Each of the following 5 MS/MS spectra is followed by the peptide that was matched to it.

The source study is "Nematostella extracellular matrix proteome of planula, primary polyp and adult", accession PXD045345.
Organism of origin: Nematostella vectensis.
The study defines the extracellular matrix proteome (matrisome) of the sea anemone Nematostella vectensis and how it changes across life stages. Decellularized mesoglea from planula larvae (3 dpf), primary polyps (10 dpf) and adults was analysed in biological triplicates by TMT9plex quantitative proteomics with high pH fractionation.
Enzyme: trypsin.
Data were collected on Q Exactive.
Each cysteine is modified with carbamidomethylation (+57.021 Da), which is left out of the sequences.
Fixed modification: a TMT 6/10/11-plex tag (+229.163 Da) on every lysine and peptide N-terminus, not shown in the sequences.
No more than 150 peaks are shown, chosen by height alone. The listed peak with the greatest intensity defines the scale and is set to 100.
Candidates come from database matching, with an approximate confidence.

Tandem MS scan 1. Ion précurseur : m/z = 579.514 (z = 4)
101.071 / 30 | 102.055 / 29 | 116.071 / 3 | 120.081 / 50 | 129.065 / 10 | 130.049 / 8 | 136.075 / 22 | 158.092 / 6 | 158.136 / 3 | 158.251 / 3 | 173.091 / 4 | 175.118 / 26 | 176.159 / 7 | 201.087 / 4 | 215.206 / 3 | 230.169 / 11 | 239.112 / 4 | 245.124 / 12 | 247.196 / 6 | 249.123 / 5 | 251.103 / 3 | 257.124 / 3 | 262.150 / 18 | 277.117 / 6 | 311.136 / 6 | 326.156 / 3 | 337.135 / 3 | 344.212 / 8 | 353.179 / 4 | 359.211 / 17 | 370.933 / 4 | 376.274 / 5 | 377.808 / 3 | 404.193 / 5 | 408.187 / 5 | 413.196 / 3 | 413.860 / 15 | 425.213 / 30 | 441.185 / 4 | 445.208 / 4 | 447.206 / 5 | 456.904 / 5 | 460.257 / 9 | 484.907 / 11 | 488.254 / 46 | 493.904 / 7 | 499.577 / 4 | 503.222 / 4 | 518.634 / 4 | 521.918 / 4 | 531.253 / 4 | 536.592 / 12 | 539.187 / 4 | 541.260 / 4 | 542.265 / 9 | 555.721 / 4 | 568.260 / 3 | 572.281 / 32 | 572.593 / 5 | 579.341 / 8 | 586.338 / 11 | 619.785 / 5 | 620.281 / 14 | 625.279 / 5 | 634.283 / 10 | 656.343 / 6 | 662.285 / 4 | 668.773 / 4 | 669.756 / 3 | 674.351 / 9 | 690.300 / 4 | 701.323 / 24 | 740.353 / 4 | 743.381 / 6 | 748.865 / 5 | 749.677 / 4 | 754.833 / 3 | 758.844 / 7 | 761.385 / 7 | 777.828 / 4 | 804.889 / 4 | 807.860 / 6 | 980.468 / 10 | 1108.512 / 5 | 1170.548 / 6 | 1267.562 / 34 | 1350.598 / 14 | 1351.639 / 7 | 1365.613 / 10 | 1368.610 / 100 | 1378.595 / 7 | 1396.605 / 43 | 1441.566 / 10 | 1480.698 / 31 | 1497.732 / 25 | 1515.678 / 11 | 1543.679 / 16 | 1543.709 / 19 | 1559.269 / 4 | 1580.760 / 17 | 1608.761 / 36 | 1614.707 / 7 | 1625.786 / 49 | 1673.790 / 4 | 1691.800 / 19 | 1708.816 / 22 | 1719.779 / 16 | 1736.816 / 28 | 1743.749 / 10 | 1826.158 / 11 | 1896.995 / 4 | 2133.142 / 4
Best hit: EEVSSLSGPNEFAEFYSR plus a calcium ion in place of two protons (+37.947 Da), site not determined
Probability: 0.90
Taxon: Nematostella vectensis
Peak assignments:
175.118: y1
262.150: y2
425.213: y3
572.281: y4
701.323: y5
1441.566: y12
777.828: y13++
359.211: b1
488.254: b2
674.351: b4
761.385: b5
1396.605: b11
1543.679: b12
1614.707: b13
1743.749: b14
158.092: y1-NH3
245.124: y2-NH3
408.187: y3-NH3
656.343: b4-H2O
743.381: b5-H2O
1378.595: b11-H2O
460.257: a2
1368.610: a11
1515.678: a12
102.055: imm E
120.081: imm F
136.075: imm Y
230.169: tag ion

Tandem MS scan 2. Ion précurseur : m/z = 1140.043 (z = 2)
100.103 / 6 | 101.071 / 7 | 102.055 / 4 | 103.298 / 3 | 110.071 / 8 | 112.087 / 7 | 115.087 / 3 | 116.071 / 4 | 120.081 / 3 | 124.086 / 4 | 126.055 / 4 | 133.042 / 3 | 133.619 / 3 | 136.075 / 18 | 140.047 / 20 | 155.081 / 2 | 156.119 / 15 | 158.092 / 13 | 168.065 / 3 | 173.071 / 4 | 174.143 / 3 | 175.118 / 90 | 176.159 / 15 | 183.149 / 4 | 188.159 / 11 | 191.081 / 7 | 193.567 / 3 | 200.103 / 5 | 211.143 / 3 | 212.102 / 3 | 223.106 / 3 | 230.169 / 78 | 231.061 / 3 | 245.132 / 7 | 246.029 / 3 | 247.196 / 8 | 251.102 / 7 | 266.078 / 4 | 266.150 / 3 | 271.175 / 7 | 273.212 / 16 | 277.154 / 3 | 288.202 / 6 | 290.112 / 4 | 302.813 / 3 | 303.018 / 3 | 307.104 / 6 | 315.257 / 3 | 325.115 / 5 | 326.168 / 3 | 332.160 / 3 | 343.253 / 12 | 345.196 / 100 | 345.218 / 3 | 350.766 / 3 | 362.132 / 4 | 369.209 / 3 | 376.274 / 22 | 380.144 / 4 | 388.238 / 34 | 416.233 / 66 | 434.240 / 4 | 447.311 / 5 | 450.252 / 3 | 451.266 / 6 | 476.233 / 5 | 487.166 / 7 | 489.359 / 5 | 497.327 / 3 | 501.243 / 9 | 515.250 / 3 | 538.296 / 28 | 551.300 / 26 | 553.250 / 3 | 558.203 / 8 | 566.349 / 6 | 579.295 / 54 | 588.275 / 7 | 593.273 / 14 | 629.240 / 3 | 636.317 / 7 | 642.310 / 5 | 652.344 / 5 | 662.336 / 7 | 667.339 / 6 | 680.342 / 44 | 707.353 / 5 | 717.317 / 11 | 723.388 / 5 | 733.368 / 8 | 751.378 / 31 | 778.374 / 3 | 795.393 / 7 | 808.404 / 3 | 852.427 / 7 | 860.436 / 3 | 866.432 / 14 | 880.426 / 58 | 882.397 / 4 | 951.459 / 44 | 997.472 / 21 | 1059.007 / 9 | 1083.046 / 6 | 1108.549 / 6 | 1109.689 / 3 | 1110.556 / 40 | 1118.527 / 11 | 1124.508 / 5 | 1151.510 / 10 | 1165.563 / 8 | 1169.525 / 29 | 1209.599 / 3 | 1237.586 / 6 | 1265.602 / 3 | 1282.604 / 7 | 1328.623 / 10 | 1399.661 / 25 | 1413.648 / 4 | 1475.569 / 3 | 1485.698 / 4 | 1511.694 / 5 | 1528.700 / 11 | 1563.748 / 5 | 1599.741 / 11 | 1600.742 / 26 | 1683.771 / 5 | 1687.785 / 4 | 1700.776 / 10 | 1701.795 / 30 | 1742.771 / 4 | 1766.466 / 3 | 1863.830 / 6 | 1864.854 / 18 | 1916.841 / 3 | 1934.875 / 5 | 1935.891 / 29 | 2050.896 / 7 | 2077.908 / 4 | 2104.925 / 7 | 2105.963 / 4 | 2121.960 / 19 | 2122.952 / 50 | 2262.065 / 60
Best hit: DAYTAEAW[Dioxidation]IMAQESYLR
Probability: 0.90
Elemental formula: C98[13C]4H152N23[15N]O33S | Taxon: Nematostella vectensis
Peak assignments:
175.118: y1
288.202: y2
451.266: y3
538.296: y4
667.339: y5
795.393: y6
866.432: y7
997.472: y8
1110.556: y9
1328.623: y10
1399.661: y11
1528.700: y12
1599.741: y13
1700.776: y14
1934.875: y16
345.196: b1
416.233: b2
579.295: b3
680.342: b4
751.378: b5
880.426: b6
951.459: b7
1169.525: b8
1282.604: b9
1413.648: b10
158.092: y1-NH3
271.175: y2-NH3
434.240: y3-NH3
778.374: y6-NH3
1683.771: y14-NH3
662.336: b4-H2O
733.368: b5-H2O
1151.510: b8-H2O
388.238: a2
551.300: a3
652.344: a4
723.388: a5
852.427: a6
200.103: internal AQ
223.106: internal SY-CO
245.132: internal IM
251.102: internal SY
277.154: internal YL
290.112: internal AW[Dioxidation]
332.160: internal W[Dioxidation]I
362.132: internal ESY-H2O
380.144: internal ESY
101.071: imm Q
102.055: imm E
112.087: imm R-NH3
136.075: imm Y
230.169: tag ion

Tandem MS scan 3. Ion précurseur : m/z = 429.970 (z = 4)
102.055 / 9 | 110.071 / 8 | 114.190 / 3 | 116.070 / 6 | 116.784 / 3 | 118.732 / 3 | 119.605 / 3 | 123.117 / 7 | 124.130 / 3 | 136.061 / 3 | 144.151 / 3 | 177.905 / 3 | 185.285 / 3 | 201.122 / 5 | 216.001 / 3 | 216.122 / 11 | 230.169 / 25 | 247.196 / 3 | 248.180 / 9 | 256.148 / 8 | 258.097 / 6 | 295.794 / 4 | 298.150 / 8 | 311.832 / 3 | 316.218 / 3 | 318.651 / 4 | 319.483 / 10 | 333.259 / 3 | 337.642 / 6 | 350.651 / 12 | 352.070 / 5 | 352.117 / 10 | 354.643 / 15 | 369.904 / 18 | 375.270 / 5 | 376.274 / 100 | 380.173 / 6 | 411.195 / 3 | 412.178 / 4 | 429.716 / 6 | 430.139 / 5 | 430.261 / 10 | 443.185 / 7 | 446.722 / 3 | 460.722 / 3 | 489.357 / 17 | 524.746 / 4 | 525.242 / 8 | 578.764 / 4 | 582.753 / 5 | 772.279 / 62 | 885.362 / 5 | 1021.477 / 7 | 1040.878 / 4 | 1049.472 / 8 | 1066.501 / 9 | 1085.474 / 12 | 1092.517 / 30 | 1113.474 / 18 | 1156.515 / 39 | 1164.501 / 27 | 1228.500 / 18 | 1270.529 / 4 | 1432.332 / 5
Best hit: NM[Oxidation]QDLVEDLK plus a calcium ion in place of two protons (+37.947 Da), site not determined
Probability: 0.90
Taxon: Homo sapiens
Peak assignments:
376.274: y1
489.357: y2
772.279: b4
885.362: b5
1113.474: b7
1228.500: b8
1049.472: b7-CH4SO
1164.501: b8-CH4SO
316.218: a1
1085.474: a7
102.055: imm E
230.169: tag ion

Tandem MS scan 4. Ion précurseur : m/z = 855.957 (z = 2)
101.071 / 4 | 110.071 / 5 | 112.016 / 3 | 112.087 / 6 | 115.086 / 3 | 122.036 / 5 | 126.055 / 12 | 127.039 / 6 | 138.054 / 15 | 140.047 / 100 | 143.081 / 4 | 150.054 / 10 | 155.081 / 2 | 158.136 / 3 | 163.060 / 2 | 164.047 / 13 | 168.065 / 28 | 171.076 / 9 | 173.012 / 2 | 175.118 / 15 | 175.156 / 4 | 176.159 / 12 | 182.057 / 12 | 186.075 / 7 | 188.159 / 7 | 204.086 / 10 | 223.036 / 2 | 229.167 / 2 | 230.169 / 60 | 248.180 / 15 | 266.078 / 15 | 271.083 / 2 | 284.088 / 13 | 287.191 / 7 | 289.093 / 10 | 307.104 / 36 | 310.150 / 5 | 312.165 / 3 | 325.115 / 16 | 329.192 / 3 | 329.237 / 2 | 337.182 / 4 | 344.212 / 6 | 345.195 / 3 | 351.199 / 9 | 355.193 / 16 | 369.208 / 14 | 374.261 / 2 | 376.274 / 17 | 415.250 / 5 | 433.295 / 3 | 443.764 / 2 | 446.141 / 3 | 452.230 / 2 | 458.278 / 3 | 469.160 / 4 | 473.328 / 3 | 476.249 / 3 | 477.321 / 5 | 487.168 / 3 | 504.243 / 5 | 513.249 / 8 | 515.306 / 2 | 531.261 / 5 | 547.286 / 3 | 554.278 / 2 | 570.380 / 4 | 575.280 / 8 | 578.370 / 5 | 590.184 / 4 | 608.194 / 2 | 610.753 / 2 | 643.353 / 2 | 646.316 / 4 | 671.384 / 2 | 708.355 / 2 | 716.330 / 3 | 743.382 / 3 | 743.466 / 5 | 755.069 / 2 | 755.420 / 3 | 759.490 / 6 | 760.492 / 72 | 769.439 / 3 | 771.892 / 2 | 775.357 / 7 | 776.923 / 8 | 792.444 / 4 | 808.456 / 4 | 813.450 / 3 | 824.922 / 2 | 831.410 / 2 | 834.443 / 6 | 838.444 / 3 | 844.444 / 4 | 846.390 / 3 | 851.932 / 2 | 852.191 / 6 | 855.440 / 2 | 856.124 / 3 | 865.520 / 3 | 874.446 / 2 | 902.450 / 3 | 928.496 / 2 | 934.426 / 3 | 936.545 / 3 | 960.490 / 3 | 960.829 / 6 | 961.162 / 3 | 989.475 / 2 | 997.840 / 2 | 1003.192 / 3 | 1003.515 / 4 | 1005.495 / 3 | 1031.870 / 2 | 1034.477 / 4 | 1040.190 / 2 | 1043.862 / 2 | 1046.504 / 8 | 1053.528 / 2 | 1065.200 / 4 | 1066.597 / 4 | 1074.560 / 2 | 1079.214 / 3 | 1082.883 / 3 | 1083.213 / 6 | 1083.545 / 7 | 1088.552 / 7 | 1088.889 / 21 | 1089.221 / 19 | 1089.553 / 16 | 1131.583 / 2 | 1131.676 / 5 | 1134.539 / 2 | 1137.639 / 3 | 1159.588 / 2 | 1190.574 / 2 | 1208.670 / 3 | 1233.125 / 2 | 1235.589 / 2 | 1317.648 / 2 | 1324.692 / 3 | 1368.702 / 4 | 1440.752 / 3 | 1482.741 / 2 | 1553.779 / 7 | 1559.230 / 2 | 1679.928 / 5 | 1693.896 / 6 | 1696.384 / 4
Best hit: NCAAEASTVTTK
Probability: 0.90
Elemental formula: C65[13C]8H125N17[15N]2O25S
Peak assignments:
376.274: y1
477.321: y2
578.370: y3
865.520: y6
936.545: y7
344.212: b1
504.243: b2
575.280: b3
646.316: b4
775.357: b5
846.390: b6
1034.477: b8
476.249: a2
547.286: a3
230.169: tag ion

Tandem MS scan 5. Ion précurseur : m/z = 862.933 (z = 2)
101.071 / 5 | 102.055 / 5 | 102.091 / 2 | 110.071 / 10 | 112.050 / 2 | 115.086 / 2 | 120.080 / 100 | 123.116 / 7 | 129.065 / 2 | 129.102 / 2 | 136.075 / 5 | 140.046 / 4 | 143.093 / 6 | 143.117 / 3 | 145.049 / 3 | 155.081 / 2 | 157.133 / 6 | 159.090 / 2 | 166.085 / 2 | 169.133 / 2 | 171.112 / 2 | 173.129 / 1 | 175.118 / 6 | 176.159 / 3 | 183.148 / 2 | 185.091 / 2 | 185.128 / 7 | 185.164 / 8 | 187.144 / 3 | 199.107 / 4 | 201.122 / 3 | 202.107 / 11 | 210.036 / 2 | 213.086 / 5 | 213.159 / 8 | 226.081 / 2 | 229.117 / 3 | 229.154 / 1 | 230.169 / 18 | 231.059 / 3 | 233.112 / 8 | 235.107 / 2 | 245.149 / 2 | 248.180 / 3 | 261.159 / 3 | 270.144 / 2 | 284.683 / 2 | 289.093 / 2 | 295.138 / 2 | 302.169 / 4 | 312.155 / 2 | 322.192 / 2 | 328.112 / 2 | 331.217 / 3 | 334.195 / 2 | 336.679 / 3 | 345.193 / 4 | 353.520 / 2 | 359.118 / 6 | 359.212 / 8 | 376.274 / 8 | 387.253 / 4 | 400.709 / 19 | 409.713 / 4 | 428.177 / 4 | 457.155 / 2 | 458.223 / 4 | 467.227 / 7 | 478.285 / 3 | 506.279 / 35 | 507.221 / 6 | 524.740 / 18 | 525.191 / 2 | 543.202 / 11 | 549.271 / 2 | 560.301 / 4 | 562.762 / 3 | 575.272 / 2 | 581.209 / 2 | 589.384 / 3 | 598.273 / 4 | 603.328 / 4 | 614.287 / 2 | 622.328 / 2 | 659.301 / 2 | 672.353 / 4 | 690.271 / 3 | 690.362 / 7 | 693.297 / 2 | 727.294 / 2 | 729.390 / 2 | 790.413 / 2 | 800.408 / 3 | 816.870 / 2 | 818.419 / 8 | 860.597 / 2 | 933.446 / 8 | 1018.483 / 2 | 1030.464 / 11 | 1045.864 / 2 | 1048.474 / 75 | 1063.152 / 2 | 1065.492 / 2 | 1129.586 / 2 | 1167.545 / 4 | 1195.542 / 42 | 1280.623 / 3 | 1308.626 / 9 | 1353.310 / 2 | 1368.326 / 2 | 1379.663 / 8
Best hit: EFPSQDDFLALVD
Probability: 0.99
Elemental formula: C76[13C]4H118N15[15N]O26 | Taxon: Nematostella vectensis
Peak assignments:
233.112: y2
359.212: b1
506.279: b2
603.328: b3
690.362: b4
818.419: b5
933.446: b6
1048.474: b7
1195.542: b8
1308.626: b9
1379.663: b10
672.353: b4-H2O
800.408: b5-H2O
1030.464: b7-H2O
331.217: a1
478.285: a2
1167.545: a8
1280.623: a9
157.133: internal LA-CO
185.091: internal PS
185.128: internal LA
185.164: internal LV-CO
213.159: internal LV
231.059: internal DD
261.159: internal FL
359.118: internal QDD
428.177: internal PSQD
543.202: internal PSQDD
690.271: internal PSQDDF
101.071: imm Q
102.055: imm E
120.080: imm F
230.169: tag ion